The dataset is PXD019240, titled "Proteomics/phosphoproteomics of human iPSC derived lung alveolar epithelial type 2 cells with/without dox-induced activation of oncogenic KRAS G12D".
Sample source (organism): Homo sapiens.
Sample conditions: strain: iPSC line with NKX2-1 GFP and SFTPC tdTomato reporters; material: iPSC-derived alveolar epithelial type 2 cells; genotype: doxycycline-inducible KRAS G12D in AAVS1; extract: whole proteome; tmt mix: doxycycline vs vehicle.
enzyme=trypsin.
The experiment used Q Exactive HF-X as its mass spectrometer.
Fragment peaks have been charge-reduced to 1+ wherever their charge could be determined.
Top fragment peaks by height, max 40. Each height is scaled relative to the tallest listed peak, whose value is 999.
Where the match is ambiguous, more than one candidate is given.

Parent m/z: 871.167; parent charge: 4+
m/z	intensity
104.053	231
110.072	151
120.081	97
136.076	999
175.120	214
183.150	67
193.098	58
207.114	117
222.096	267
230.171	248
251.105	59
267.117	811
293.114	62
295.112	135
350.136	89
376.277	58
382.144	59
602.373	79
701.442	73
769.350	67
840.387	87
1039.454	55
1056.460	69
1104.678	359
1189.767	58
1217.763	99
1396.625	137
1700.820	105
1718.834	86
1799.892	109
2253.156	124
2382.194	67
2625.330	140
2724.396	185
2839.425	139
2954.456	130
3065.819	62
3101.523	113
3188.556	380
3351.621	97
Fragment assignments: 175.12 = y1, 769.35 = y6, 840.39 = y7, 1056.46 = y9, 2253.16 = y18, 2382.19 = y19, 295.11 = b2, 382.14 = b3, 1799.89 = b13, 267.12 = a2, 251.11 = int YS, 350.14 = int SFD, 104.05 = immonium M, 120.08 = immonium F, 136.08 = immonium Y, 230.17 = intact tag
Shortlist: {"MYSFDDVLEEGK[TMT6plex]RPPTMTVSEASYQSER": "90%"}
Mods: a TMT 6/10/11-plex tag on K12
Formula: C147[13C]4H234N37[15N]O52S2
Explained intensity: 53%
Bond coverage: 9 of 27
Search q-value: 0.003
Protein match: LIM domain only protein 7 (LMO7, Q8WWI1)
Position in protein: 803-830
Neutral mass: 3480.639 Da
Stretches of unproven order: M1-Y2, F4-E9, G11-R13, P14-V19, S20-E21, S23-E27